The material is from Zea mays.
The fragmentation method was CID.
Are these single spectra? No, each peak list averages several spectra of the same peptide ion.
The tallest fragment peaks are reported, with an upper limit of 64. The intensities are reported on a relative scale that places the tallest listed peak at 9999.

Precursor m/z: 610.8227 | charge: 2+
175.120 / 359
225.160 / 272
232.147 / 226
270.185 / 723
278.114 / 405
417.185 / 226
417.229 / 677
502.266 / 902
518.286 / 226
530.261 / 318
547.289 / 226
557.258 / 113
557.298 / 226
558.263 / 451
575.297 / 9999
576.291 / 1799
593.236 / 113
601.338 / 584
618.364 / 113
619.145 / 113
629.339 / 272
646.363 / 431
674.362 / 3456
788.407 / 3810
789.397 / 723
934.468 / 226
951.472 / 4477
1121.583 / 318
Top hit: VGIYNVGTGQGR [very strong, 99%]
Bonds covered: 9 of 11; Stretches of unproven order: G2-I3, G9-Q10
Assigned peaks:
y1: 175.120
y2: 232.147
b3: 270.185
internal-YN: 278.114
y4: 417.229
y5: 518.286
b5-NH3: 530.261
b5: 547.289
y6-H2O: 557.298
y6-NH3: 558.263
y6: 575.297
y6+i: 576.291
a6: 618.364
b6-NH3: 629.339
b6: 646.363
y7: 674.362
y8: 788.407
y9-NH3: 934.468
y9: 951.472
y11: 1121.583